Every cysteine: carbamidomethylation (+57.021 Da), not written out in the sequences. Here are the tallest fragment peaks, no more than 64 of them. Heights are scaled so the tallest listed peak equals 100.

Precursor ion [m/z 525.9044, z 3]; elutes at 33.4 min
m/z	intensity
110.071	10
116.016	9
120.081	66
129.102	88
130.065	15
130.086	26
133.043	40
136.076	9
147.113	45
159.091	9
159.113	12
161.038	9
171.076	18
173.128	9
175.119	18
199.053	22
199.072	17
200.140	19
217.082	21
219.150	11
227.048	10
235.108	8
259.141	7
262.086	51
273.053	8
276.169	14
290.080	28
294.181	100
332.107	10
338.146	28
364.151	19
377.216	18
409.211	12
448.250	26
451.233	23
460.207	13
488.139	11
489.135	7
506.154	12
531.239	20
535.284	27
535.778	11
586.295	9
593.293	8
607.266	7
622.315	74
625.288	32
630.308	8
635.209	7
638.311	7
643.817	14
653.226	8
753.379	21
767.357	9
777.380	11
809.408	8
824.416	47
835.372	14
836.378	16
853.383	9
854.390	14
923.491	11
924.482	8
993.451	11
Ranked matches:
#1 CETDFVAKTDDFK	very strong, 99%
Modifications: only the fixed ones
Chemical formula: C68H102N16O25S
Bonds covered: 10 of 12
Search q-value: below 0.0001
Organism: Frankia alni
Observed mass: 1574.691 Da
Stretches of unproven order: C1-E2, T9-D10
Peak assignments: y2 294.181 | y1-H2O 129.102 | imm(F) 120.081 | a2 262.086 | y7 824.416 | y1 147.113 | a1 133.043 | y5 625.288 | b2 290.080 | y1-NH3 130.086 | internal TD 217.082 | y6 753.379 | internal TDF 364.151 | internal AK 200.140 | internal TD-H2O 199.072 | y11++ 643.817 | internal KTDD 460.207 | y3 409.211 | b4 506.154 | y9++ 535.778 | b4-H2O 488.139 | y8 923.491 | internal TDD 332.107 | b5 653.226 | y10++ 593.293 | b5-H2O 635.209 | y5-H2O 607.266
Probable second peptide in the scan: AEHIWESVSSATTR [z=3] - y1 175.119 | y2 276.169 | b3 338.146 | y3 377.216 | y4 448.250 | b4 451.233 | y5 535.284 | y6 622.315 | b7 853.383

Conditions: This one is from Frankia alni ACN14a. Sample conditions: strain: ACN14a. The proteins underwent trypsin digestion. Spectra were acquired on Q Exactive.